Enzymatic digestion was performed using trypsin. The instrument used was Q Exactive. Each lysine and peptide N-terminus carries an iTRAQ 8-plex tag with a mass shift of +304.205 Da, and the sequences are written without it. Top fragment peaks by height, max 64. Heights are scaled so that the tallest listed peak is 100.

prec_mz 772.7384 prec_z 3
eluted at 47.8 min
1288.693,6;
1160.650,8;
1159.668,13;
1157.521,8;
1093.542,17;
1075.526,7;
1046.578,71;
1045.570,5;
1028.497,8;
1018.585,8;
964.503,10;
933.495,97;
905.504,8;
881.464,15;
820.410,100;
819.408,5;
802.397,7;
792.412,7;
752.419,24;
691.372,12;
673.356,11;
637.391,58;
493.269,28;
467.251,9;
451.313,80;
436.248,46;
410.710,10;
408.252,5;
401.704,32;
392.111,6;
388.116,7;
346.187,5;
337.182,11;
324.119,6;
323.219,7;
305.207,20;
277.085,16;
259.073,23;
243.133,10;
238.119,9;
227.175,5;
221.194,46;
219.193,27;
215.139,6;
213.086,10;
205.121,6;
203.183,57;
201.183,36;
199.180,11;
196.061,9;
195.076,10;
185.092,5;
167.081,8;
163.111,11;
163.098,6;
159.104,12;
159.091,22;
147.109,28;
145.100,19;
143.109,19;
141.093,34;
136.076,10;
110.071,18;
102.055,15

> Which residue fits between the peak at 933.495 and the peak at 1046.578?
It works out to 113.083, which fits leucine or isoleucine (L/I) (residue mass 113.084).

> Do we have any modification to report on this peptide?
Yes. Modification entry: oxidation on M10.

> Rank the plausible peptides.
MGPTELLIEM(ox)EDWK (99%)

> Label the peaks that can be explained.
820.410,b5
933.495,b6
451.313,y1
1046.578,b7
637.391,y2
436.248,b1
493.269,b2
752.419,y3
259.073,int(EM(ox)-H2O)
159.091,imm. W
1093.542,y6-CH4SO
277.085,int(EM(ox))
102.055,imm. E
881.464,y4
1159.668,b8
691.372,b4
199.180,int(LL-CO)
673.356,b4-H2O
243.133,int(EL)
964.503,y5-CH4SO
905.504,a6
1018.585,a7
1157.521,y6
1028.497,y5
792.412,a5
802.397,b5-H2O
215.139,int(EL-CO)
392.111,int(M(ox)ED)
1288.693,b9
408.252,a1
227.175,int(LL)

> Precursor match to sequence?
The calculated value is m/z 772.7407, and the resulting error is -3.0 ppm.